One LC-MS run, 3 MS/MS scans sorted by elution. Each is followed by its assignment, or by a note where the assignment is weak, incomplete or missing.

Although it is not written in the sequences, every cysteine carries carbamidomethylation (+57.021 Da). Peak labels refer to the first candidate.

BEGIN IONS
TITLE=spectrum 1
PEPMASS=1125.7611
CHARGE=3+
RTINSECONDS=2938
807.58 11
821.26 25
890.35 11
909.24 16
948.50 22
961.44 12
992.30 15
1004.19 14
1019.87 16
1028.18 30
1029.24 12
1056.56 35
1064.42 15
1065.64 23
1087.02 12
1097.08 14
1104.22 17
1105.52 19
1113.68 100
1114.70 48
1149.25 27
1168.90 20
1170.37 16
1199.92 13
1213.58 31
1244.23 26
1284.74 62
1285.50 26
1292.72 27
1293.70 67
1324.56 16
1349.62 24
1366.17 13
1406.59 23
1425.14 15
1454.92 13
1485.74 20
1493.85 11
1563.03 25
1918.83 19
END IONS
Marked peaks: y8+ at 961.44, y20-H3PO4++ at 1064.42, y20++ at 1113.68, b9+ at 1149.25, y23-H3PO4++ at 1244.23, y24++ at 1349.62, y26++ at 1493.85, b27-H2O++ at 1563.03
Putative peptide: DCLCQLCAQPM[+15.9949]SSSPKEASCSS[+79.9663]NCAGCGR picked at isotope +1
ID confidence: 15%
Not ruled out: DCLCQLCAQPM[+15.9949]SSS[+79.9663]PKEASCSSNCAGCGR picked at isotope +1 (confidence 10%); DCLCQLCAQPM[+15.9949]SSSPKEASCS[+79.9663]SNCAGCGR picked at isotope +1 (confidence 5%); DCLCQLCAQPM[+15.9949]SSSPKEAS[+79.9663]CSSNCAGCGR picked at isotope +1 (confidence 5%)
These differ only in where the modification sits.

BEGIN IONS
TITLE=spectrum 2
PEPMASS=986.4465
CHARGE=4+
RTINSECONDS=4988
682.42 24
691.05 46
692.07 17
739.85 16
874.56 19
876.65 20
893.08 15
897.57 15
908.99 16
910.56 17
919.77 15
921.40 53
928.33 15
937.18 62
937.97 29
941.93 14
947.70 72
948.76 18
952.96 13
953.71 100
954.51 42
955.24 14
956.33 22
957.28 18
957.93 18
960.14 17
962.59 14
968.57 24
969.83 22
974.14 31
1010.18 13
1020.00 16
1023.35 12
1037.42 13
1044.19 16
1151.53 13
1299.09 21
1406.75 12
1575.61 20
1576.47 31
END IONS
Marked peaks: no ion series assigned
Putative peptide: not identified

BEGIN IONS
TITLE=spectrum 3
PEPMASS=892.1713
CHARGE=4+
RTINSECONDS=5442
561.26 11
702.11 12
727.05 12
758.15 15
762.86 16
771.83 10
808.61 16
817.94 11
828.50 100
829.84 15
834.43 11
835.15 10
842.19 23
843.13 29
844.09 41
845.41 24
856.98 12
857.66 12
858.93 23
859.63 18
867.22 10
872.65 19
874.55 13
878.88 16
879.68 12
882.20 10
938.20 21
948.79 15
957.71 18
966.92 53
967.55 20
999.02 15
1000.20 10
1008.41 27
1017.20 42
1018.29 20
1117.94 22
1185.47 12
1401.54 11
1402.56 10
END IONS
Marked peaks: y13++ at 727.05, y15++ at 844.09, y17++ at 938.20, y8+ or y18-H2O++ at 957.71, y18++ at 966.92, y19++ at 1017.20, b10+ or y10+ at 1185.47, b12-H2O+ at 1401.54, b12-H2O+ 13C at 1402.56
Putative peptide: VEGDTCS[+79.9663]LNEFSITGSTYAPIGEVQKDDKPVK picked at isotope +1
ID confidence: 40%
Not ruled out: VEGDT[+79.9663]CSLNEFSITGSTYAPIGEVQKDDKPVK picked at isotope +1 (confidence 25%); VEGDTCSLNEFS[+79.9663]ITGSTYAPIGEVQKDDKPVK picked at isotope +1 (confidence 15%); VEGDTCS[+79.9663]LN[+0.9840]EFSITGSTYAPIGEVQKDDKPVK (confidence 5%)

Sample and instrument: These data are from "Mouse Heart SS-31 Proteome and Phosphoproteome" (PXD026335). The specimen is from Mus musculus. The study asks how aging changes the heart proteome and phosphoproteome in mice, and whether the mitochondria-targeted peptide elamipretide (SS-31) reverses these changes. Hearts from young mice, old mice, and old mice treated with elamipretide for 8 weeks were analysed by label-free shotgun proteomics. The sample: material: heart; extract: phosphopeptide enrichment (Fe-IMAC); method: LTQ Orbitrap Velos, CID ion trap MS/MS. The digestion used trypsin. The data were collected using CID fragmentation. Fragments were measured at unit resolution, so match them within 0.5 m/z.